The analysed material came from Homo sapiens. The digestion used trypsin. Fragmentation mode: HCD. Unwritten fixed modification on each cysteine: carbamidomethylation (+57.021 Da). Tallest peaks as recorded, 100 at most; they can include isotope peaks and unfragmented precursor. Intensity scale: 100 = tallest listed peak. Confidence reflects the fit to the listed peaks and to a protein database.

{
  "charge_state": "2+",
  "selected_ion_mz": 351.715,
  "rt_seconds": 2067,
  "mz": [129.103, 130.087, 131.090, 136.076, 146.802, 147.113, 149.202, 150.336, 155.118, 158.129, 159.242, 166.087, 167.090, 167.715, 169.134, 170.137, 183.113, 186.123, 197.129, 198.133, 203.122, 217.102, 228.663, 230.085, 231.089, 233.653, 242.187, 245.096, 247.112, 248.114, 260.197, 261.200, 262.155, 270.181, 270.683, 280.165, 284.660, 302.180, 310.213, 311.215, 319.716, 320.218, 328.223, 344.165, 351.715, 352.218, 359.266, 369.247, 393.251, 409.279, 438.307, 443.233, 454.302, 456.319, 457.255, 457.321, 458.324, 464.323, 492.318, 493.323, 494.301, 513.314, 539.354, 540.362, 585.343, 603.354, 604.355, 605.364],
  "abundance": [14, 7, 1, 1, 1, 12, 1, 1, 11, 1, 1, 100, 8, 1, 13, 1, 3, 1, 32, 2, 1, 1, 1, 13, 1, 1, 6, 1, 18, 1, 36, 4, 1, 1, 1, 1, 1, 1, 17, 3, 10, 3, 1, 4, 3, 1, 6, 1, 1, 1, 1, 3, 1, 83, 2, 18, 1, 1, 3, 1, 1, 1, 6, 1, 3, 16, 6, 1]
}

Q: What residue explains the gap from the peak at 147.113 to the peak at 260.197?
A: Delta = 113.084; match: leucine or isoleucine (L/I) (residue mass 113.084).

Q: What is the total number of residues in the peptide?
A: Length: 6 residues.

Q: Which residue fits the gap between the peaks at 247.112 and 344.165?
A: Spacing 97.053 -> proline (P), residue mass 97.053.

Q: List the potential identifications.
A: VM(ox)PVLK, 99%

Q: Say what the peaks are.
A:
129.103,y1-H2O
130.087,y1-NH3
131.090,y1-NH3 13C
147.113,y1
169.134,PV-CO internal
170.137,PV-CO internal 13C
183.113,b2-CH4SO
197.129,PV internal
198.133,PV internal 13C
217.102,M(ox)P-CO internal
228.663,y4++
242.187,y2-H2O
245.096,M(ox)P internal
247.112,b2
248.114,b2 13C
260.197,y2
261.200,y2 13C
270.181,y5-CH4SO++
280.165,b3-CH4SO
302.180,y5++
310.213,PVL internal
311.215,PVL internal 13C
319.716,precursor-CH4SO++
320.218,precursor-CH4SO++ 13C
344.165,b3
351.715,precursor++
352.218,precursor++ 13C
359.266,y3
438.307,y4-H2O
443.233,b4
456.319,y4
457.321,y4 13C
458.324,y4 13C2
492.318,b5-CH4SO
493.323,b5-CH4SO 13C
539.354,y5-CH4SO
540.362,y5-CH4SO 13C
603.354,y5
604.355,y5 13C
605.364,y5 13C2

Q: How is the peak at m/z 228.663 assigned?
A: m/z 228.663 = y4++; the last 4 residues (PVLK), charge 2+.

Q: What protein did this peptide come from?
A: Beta-casein (CSN2, P05814), residues 114 to 119.